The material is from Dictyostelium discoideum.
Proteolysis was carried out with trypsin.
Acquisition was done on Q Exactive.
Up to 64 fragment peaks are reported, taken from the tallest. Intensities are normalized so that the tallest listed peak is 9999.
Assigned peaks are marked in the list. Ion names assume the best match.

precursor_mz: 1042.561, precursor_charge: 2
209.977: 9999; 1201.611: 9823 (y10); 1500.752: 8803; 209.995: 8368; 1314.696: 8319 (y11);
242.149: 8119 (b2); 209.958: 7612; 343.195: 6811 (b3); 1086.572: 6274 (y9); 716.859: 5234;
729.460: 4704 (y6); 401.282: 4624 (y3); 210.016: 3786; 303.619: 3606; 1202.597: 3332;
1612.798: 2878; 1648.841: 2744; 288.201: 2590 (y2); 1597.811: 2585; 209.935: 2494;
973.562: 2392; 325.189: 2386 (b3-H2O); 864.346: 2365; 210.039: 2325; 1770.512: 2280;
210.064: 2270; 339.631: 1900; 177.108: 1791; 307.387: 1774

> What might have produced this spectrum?
IQTLQWLDNQDNTILLR (prob. 99%)

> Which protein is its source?
Lysosomal alpha-mannosidase (manA, P34098), residues 900 to 916.